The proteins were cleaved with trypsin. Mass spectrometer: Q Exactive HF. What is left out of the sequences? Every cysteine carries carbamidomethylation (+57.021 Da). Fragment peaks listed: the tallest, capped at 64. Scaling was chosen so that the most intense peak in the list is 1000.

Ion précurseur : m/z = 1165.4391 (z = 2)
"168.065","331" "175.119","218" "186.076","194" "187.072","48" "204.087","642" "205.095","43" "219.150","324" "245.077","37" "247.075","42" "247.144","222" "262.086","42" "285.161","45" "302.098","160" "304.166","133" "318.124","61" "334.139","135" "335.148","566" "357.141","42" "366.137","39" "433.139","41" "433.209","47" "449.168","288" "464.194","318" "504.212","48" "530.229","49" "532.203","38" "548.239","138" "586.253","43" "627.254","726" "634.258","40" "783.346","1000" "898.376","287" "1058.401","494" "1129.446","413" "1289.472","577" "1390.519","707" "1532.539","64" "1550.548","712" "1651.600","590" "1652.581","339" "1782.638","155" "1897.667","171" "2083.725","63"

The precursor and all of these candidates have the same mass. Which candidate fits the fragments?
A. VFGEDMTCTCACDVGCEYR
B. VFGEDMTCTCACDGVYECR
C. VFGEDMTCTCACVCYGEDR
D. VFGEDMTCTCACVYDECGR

Answer: B
For the b and y ions, the match counts are 17 for A, 19 for B, 15 for C and 15 for D.

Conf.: very high, 99%
Interpreted peaks: y1 at 175.119, internal-GE at 187.072, a2 at 219.150, internal-ED at 245.077, internal-DM at 247.075, b2 at 247.144, internal-TC at 262.086, internal-GED at 302.098, b3 at 304.166, y2-NH3 at 318.124, internal-FGE at 334.139, y2 at 335.148, internal-GEDM at 433.139, b4 at 433.209, internal-FGED at 449.168, y3 at 464.194, b5-H2O at 530.229, b5 at 548.239, y4 at 627.254, y6 at 783.346, y7 at 898.376, y8 at 1058.401, y9 at 1129.446, y10 at 1289.472, y11 at 1390.519, y12-H2O at 1532.539, y12 at 1550.548, y13 at 1651.600, y14 at 1782.638, y15 at 1897.667, y17 at 2083.725